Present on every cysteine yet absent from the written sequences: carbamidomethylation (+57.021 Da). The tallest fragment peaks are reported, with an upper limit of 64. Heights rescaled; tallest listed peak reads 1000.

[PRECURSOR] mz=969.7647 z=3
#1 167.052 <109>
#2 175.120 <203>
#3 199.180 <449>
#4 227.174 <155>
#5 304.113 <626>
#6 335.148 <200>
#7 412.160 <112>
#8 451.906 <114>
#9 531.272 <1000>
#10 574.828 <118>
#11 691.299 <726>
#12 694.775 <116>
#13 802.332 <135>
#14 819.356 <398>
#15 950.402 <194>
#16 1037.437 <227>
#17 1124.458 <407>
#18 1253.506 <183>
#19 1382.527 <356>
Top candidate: LLPCLHTLCSGCLEESSMQCPVCR
Estimated probability: 0.90
Monoisotopic mass: 2906.2676 Da
Precursor mass error: +1.6 ppm
Backbone bonds with an ion: 11 of 23
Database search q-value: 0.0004
Precursor neutral mass: 2906.272 Da
Stretches of unproven order: P3-L13, P21-V22
Explained peaks: 175.12 (y_1); 335.15 (y_2); 531.27 (y_4); 691.30 (y_5); 819.36 (y_6); 950.40 (y_7); 1037.44 (y_8); 1124.46 (y_9); 1253.51 (y_10); 1382.53 (y_11); 227.17 (b_2); 802.33 (y_6-NH3); 199.18 (a_2); 304.11 (internal-ESS)

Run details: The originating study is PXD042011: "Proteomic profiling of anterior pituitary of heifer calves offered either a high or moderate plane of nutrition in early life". Species: Bos taurus. Sample conditions: material: anterior pituitary; time: 21 weeks of age. The enzyme used for digestion was trypsin. Instrument: Q Exactive HF (fragmentation by HCD).